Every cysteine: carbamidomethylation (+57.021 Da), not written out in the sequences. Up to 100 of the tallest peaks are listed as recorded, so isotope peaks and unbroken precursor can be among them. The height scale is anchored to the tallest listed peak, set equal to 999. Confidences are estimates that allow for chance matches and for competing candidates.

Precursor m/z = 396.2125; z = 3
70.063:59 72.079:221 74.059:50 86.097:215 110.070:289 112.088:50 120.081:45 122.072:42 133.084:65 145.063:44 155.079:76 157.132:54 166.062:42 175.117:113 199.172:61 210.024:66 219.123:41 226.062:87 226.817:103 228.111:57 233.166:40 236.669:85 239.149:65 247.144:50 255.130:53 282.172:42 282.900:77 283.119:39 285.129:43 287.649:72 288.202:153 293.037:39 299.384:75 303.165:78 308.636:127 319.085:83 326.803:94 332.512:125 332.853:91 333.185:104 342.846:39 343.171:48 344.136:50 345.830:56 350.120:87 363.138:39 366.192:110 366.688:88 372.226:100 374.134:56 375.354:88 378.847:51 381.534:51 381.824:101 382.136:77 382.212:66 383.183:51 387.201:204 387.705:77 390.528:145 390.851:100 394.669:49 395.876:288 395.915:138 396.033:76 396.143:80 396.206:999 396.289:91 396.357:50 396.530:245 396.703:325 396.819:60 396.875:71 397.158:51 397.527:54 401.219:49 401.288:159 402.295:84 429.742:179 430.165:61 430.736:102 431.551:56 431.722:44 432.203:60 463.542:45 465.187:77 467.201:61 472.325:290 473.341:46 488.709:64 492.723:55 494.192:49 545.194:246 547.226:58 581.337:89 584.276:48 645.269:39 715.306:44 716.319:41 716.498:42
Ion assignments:
y1 +R 175.117
y2 +I 288.202
y3 +L 401.288
y4 +A 472.325
y4^2+ 236.669
b3 +YHE 430.165
b4 +D 545.194
b6 +VA 715.306
b2-H2O 283.119
int. HED 382.136
immonium V 72.079
immonium L/I 86.097
immonium H 110.070
immonium R-NH3 112.088
y3 M+1 402.295
Sequence: YHEDVAALIR, 98%
Mass error: +1.2 ppm
Explained intensity: 22%
Cleavages seen: 6 of 9
Protein match: D-2-hydroxyacid dehydrogenase (ddh, Q2VEQ7)
Position in protein: 282-291
Taxon: Haloferax mediterranei
Measured neutral mass: 1185.616 Da

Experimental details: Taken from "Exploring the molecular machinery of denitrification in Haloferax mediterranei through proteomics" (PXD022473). The sample was obtained from Haloferax mediterranei ATCC 33500. Experimental condition: strain: R-4 (ATCC 33500); material: membrane fraction (detergent micelles); genotype: wild type; treatment: anaerobic with 50 mM nitrate (denitrifying); time: 6 days anaerobic incubation; medium: 20% salt water with 0.5% yeast extract; extract: Triton X-100 solubilised membrane proteins; method: reversed-phase peptide LC, positive ESI QTOF, Auto MS/MS. The protease here was trypsin. The peptide ions were fragmented by CID.